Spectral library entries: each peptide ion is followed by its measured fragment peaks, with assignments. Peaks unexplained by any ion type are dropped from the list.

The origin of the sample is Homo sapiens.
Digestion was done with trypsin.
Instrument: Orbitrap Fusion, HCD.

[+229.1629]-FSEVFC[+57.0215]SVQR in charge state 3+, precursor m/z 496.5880
120.080 100 imm. F
158.093 15 y1-NH3
175.119 53 y1
230.169 41 cleaved tag
464.266 16 b2
489.277 19 y4
565.317 20 a3
593.312 83 b3
649.304 34 y5
692.378 31 b4
796.364 16 y6
Match probability: 99%

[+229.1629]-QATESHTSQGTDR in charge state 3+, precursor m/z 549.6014
158.092 24 y1-NH3
175.118 84 y1
197.103 20 internal SH-CO
225.096 15 internal SH
230.170 41 cleaved tag
273.120 19 y2-NH3
358.231 26 b1
374.166 17 y3-NH3
429.267 31 b2
442.224 17 b6^2
530.309 32 b3
543.599 19 parent-H2O^3
559.243 21 y10^2
659.355 72 b4
663.303 91 y6
718.391 30 a5
728.375 27 b5-H2O
746.388 100 b5
764.350 82 y7
Match probability: 99%

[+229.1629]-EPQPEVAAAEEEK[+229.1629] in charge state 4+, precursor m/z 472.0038
143.081 8 internal AA
199.107 14 internal PE-CO
227.102 34 internal PE
230.170 63 cleaved tag
244.157 8 y2-H2O^2
326.172 12 y10^4
331.216 12 a1
359.212 85 b1
376.275 100 y1
456.265 12 b2
487.307 12 y2-H2O
505.318 25 y2
556.329 7 a3
584.323 44 b3
616.349 8 y3-H2O
634.361 14 y3
810.420 19 b5
Match probability: 99%

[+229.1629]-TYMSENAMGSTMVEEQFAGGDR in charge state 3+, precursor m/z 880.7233
120.080 56 imm. F
175.118 55 y1
230.170 100 cleaved tag
387.159 15 y4-NH3
404.188 31 y4
475.224 27 y5
494.281 23 b2
622.293 28 y6
625.319 54 b3
712.352 31 b4
750.353 24 y7
841.395 65 b5
955.430 63 b6
1008.438 61 y9
1026.475 75 b7
1107.500 45 y10
1157.513 20 b8
1238.542 24 y11
1483.642 20 y14
Match probability: 99%

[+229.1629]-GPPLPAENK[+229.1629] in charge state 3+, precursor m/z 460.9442
230.169 100 cleaved tag
287.191 71 b1
376.274 48 y1
384.244 55 b2
394.226 9 y5^2
453.299 15 a3
490.319 37 y2
566.385 58 a4
594.379 72 b4
602.340 8 y3-NH3
619.359 41 y3
690.398 38 y4
787.456 18 y5
Match probability: 99%

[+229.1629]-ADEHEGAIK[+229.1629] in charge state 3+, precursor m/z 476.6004
230.170 24 cleaved tag
239.113 3 internal EH-CO
249.098 8 internal EH-H2O
258.107 2 internal EGA
267.107 11 internal EH
273.212 5 a1
301.206 5 b1
341.670 36 b4^2
376.275 53 y1
406.193 15 b5^2
416.233 60 b2
434.701 29 b6^2
470.224 6 b7^2
470.599 3 parent-H2O^3
489.360 23 y2
517.279 27 a3
545.275 100 b3
560.396 12 y3
617.416 48 y4
654.335 8 a4
682.334 8 b4
728.450 7 y5-H2O
746.457 17 y5
Match probability: 99%